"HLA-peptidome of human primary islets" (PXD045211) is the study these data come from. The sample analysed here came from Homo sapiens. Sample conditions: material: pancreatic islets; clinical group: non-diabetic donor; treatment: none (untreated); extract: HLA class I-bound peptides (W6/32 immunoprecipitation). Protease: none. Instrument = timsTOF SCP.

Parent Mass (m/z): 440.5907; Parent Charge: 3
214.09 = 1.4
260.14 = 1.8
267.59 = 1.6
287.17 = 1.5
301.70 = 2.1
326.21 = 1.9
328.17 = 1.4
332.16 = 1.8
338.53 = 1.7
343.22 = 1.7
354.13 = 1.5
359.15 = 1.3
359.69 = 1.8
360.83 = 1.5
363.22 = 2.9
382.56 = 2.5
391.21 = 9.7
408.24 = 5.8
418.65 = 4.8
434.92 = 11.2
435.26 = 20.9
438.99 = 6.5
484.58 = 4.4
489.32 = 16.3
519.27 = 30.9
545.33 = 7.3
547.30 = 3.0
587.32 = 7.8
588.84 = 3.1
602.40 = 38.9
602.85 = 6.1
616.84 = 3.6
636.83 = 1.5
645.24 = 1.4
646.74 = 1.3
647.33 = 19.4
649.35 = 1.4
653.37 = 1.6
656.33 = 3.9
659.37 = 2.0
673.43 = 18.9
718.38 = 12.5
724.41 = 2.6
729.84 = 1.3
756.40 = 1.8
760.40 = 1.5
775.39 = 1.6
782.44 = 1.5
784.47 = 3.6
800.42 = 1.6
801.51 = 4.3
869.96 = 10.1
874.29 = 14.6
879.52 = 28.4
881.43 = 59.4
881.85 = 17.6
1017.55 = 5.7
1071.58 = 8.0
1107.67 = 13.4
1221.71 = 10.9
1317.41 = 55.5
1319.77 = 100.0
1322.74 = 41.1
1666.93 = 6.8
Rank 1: RAYQQALSRVK
Match probability: 99%
PTMs: none; Formula: C57H98N20O16; Calculated monoisotopic mass: 1318.7470 Da; Precursor mass error: +2.5 ppm; Share of listed intensity explained: 43%; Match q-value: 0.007; Species: Homo sapiens; Measured neutral mass: 1318.750 Da; Order taken from the database: R1-Y3, S8-V10
Fragment annotation:
y4: 489.32
y5: 602.40
y5^2: 301.70
y6: 673.43
y7: 801.51
b3: 391.21
b4: 519.27
b4^2: 260.14
b5: 647.33
b6: 718.38
b6^2: 359.69
b10^2: 587.32
y7-17: 784.47
a3: 363.22
precursor-17^3: 434.92
precursor: 1319.77
int(QQA): 328.17
int(SRV): 343.22